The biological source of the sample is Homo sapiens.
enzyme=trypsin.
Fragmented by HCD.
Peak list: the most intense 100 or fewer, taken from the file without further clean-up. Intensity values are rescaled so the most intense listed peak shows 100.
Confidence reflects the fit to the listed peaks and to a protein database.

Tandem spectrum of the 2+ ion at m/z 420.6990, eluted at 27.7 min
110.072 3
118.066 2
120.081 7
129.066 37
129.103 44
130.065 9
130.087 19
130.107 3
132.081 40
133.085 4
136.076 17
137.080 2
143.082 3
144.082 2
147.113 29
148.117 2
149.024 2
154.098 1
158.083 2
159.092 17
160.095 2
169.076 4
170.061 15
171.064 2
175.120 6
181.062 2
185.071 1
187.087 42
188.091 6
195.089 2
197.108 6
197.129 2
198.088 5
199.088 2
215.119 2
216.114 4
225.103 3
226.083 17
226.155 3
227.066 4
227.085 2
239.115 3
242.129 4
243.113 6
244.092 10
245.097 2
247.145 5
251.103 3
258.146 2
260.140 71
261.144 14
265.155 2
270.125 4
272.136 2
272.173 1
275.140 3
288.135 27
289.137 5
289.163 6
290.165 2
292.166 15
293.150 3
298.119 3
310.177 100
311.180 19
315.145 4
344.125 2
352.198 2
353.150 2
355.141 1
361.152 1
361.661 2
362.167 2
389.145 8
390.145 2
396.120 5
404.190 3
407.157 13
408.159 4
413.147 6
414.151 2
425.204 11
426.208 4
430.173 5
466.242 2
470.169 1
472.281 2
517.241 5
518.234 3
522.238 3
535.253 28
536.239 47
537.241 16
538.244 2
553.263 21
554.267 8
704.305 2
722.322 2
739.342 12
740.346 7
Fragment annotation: 129.103 = y1-H2O; 130.087 = y1-NH3; 130.107 = y1-H2O iso1; 136.076 = imm(Y); 137.080 = imm(Y) iso1; 147.113 = y1; 148.117 = y1 iso1; 159.092 = imm(W); 160.095 = imm(W) iso1; 244.092 = int(QD); 245.097 = int(QD) iso1; 260.140 = a2; 261.144 = a2 iso1; 270.125 = b2-H2O; 288.135 = b2; 289.137 = b2 iso1; 292.166 = y2-H2O; 293.150 = y2-NH3; 310.177 = y2; 311.180 = y2 iso1; 315.145 = int(WQ); 361.661 = y5-NH3^2; 407.157 = int(QDY); 408.159 = int(QDY) iso1; 425.204 = y3; 426.208 = y3 iso1; 430.173 = int(WQD); 535.253 = y4-H2O; 536.239 = y4-NH3; 537.241 = y4-NH3 iso1; 538.244 = y4-NH3 iso2; 553.263 = y4; 554.267 = y4 iso1; 722.322 = y5-NH3; 739.342 = y5; 740.346 = y5 iso1
First choice: TWQDYK - 99%
Elemental formula: C39H53N9O12 | Bonds covered: 5 of 5 | Residues the ladder does not order: none